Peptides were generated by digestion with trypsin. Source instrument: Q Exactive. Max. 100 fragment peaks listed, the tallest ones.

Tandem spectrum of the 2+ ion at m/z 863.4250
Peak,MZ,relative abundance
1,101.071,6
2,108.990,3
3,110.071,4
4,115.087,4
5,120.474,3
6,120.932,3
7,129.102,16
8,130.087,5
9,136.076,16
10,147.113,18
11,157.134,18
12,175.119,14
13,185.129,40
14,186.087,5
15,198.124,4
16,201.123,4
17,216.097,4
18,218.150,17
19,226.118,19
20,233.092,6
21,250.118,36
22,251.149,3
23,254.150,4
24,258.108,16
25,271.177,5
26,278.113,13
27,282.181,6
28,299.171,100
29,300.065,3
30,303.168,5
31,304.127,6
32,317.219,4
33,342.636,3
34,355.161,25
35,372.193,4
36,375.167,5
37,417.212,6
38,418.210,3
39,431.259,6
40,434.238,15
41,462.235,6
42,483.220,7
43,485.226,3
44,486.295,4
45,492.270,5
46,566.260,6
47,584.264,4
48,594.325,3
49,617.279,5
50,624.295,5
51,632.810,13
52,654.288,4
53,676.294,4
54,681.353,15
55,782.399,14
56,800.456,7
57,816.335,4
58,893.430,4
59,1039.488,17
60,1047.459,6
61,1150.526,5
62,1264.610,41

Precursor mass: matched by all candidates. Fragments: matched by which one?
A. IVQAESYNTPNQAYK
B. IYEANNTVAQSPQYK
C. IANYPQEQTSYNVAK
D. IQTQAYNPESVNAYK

IANYPQEQTSYNVAK, option C. Totals of matched b and y ions: 1 for A, 1 for B, 13 for C and 3 for D.

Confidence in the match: 99%
Peak labels: 299.171 = b3, 1264.610 = y11, 185.129 = b2, 250.118 = int. NY-CO, 355.161 = int. PQE, 226.118 = int. PQ, 157.134 = a2, 147.113 = y1, 218.150 = y2, 1039.488 = y9, 129.102 = y1-H2O, 258.108 = int. QE, 136.076 = Imm-Y, 434.238 = a4, 681.353 = y6, 782.399 = y7, 278.113 = int. NY, 632.810 = y11²⁺, 483.220 = int. PQEQ, 462.235 = b4, 431.259 = y4, 101.071 = Imm-Q, 624.295 = y11-NH3²⁺, 271.177 = a3, 130.087 = y1-NH3, 375.167 = int. NYP, 186.087 = int. AN, 1150.526 = y10-NH3, 584.264 = int. PQEQT, 317.219 = y3, 893.430 = y8-NH3, 201.123 = y2-NH3, 198.124 = int. PQ-CO, 594.325 = y5